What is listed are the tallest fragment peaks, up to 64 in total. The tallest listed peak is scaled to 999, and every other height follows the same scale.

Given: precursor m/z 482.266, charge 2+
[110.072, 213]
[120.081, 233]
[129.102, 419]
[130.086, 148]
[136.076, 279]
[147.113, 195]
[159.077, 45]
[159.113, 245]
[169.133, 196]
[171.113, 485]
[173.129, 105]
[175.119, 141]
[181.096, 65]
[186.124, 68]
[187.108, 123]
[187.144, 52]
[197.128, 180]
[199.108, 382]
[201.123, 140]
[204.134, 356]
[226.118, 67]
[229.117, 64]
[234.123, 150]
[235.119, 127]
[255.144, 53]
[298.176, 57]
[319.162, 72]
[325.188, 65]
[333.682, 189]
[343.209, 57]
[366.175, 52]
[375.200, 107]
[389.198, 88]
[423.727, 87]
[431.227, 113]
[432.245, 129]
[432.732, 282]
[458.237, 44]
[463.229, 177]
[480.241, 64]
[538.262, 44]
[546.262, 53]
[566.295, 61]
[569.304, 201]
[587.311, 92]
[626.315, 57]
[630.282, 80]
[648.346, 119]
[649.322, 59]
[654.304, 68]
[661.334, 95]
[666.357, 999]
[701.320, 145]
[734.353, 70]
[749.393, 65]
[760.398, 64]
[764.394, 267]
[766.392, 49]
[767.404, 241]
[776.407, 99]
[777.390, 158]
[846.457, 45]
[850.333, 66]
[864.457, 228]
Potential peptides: {"VPTPHLDGK": "near certain"}
Modifications: none; Formula: C43H70N12O13; Theoretical neutral mass: 962.5185 Da; Matched intensity: 66%; Bonds covered: 8 of 8; Protein match: Peptidyl-prolyl cis-trans isomerase CPR6 (CPR6, P53691); Position in protein: 126-134; Taxon: Saccharomyces cerevisiae; Measured neutral mass: 962.517 Da; Peptide ends: one end was not made by the enzyme; Order not fixed by the main ion series: none
Identified fragments:
[110.072, 213] = imm H
[120.081, 233] = none
[129.102, 419] = y1-18
[130.086, 148] = y1-17
[136.076, 279] = none
[147.113, 195] = y1
[159.077, 45] = none
[159.113, 245] = none
[169.133, 196] = a2
[171.113, 485] = PT-28 internal
[173.129, 105] = none
[175.119, 141] = none
[181.096, 65] = PT-18 internal
[186.124, 68] = y2-18
[187.108, 123] = y2-17
[187.144, 52] = none
[197.128, 180] = b2
[199.108, 382] = PT internal
[201.123, 140] = LD-28 internal
[204.134, 356] = y2
[226.118, 67] = none
[229.117, 64] = LD internal
[234.123, 150] = none
[235.119, 127] = PH internal
[255.144, 53] = none
[298.176, 57] = b3
[319.162, 72] = y3
[325.188, 65] = none
[333.682, 189] = y6^2
[343.209, 57] = none
[366.175, 52] = HLD internal
[375.200, 107] = y7-18^2
[389.198, 88] = none
[423.727, 87] = y8-18^2
[431.227, 113] = none
[432.245, 129] = y4
[432.732, 282] = y8^2
[458.237, 44] = none
[463.229, 177] = PHLD internal
[480.241, 64] = none
[538.262, 44] = none
[546.262, 53] = none
[566.295, 61] = none
[569.304, 201] = y5
[587.311, 92] = none
[626.315, 57] = none
[630.282, 80] = none
[648.346, 119] = y6-18
[649.322, 59] = none
[654.304, 68] = none
[661.334, 95] = PTPHLD internal
[666.357, 999] = y6
[701.320, 145] = none
[734.353, 70] = none
[749.393, 65] = y7-18
[760.398, 64] = b7
[764.394, 267] = none
[766.392, 49] = none
[767.404, 241] = y7
[776.407, 99] = none
[777.390, 158] = none
[846.457, 45] = none
[850.333, 66] = none
[864.457, 228] = y8

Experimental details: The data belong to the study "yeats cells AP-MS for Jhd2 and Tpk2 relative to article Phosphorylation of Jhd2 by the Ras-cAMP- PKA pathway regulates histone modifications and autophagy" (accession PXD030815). Sample organism: Saccharomyces cerevisiae. Conditions of this sample: material: affinity-purified protein complexes from cell lysate; medium: YPD rich medium; time: grown to OD600 1.0; extract: anti-FLAG or IgG bead affinity purification, on-bead trypsin digest. Digestion: trypsin. Instrument: Q Exactive HF; fragmentation: HCD.